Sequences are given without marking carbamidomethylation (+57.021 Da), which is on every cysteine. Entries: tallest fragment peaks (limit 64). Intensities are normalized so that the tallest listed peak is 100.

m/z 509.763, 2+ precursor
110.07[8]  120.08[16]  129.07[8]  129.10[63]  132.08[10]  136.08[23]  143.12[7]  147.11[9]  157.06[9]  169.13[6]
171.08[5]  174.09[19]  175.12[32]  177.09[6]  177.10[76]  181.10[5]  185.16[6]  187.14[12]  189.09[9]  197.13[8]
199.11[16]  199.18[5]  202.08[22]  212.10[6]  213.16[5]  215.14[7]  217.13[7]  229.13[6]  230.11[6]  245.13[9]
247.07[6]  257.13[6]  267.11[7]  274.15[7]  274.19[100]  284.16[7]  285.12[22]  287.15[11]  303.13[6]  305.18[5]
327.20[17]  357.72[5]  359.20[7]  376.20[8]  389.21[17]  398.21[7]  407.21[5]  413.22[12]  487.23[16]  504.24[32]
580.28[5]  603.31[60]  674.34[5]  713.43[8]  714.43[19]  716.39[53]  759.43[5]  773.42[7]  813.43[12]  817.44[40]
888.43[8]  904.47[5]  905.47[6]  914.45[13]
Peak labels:
175.12	y1 +R
274.19	y2 +V
389.21	y3 +D
504.24	y4 +D
603.31	y5 +V
716.39	y6 +L
817.44	y7 +T
904.47	y8 +S
202.08	b2 +NS
303.13	b3 +T
285.12	b3-H2O
398.21	b4-H2O
174.09	a2
171.08	internal ST-H2O
185.16	internal LV-CO
187.14	internal TL-CO
189.09	internal ST
197.13	internal TL-H2O
213.16	internal LV
215.14	internal TL
Leading candidate: NSTLVDDVR (prob. 99%)
Monoisotopic mass: 1017.5091 Da
Explained intensity: 48%
Bond coverage: 8 of 8
Residues the ladder does not order: none

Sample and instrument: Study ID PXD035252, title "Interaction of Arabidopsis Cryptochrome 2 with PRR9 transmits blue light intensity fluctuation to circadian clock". Species sampled: Arabidopsis thaliana. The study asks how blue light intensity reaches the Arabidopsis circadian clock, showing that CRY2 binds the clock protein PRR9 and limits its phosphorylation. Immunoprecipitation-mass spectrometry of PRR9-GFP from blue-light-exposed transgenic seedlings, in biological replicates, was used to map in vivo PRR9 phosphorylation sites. Two-week-old PRR9:PRR9-GFP seedlings, 5 h blue light; GFP-Trap immunoprecipitation, on-bead trypsin digestion; 20 cm EASY-Spray C18 nanoLC, 75 min gradient; Orbitrap Fusion Lumos DDA with HCD; Proteome Discoverer 2.4 with phosphorylation as variable modification. Experimental condition: genotype: PRR9:PRR9-GFP transgenic; material: seedlings; treatment: blue light 40 µmol m-2 s-1; time: 5 h blue light from ZT0 (ZT5); medium: MS medium with 3% sucrose; extract: GFP-Trap immunoprecipitation of PRR9-GFP, on-bead trypsin digest. Peptides were produced with trypsin as the protease. Instrument and fragmentation method: Orbitrap Fusion Lumos, HCD.